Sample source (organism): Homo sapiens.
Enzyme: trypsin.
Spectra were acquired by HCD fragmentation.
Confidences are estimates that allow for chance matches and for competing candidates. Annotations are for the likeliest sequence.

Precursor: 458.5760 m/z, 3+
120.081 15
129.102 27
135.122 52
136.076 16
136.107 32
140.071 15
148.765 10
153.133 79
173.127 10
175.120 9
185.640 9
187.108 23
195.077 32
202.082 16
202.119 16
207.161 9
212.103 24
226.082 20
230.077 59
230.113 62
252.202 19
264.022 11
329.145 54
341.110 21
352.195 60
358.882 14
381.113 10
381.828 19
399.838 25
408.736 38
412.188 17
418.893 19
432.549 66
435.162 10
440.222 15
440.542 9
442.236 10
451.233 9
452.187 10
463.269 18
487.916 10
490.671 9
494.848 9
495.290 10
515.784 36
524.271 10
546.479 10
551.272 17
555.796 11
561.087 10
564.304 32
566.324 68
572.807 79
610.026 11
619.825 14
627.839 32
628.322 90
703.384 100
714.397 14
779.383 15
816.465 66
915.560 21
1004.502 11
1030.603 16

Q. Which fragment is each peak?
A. {"y1 +K(+6.02)": 153.133, "y2 +V": 252.202, "y4 +EN": 495.290, "y5 +A": 566.324, "y6 +H": 703.384, "y6^2": 352.195, "y7 +L": 816.465, "y7^2": 408.736, "y9^2 +DV": 515.784, "y10^2 +N": 572.807, "b2 +TQ": 230.113, "b8^2": 440.222, "y1-18": 135.122, "y1-17": 136.107, "y10-17^2": 564.304, "y11-18^2": 627.839, "y11-17^2": 628.322, "b2-18": 212.103, "a2": 202.119, "internal ND-28": 202.082, "internal ND": 230.077, "internal NDV": 329.145, "internal NDVL": 442.236, "internal LHAE": 451.233, "internal HAEN": 452.187}

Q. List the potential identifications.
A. TQNDVLHAENVK(+6.02), 99%

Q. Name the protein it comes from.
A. Radixin (RDX, P35241), residues 545 to 556.

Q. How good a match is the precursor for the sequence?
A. m/z calculated: 458.5754. Resulting error: +1.4 ppm.

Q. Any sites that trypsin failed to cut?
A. No site was missed.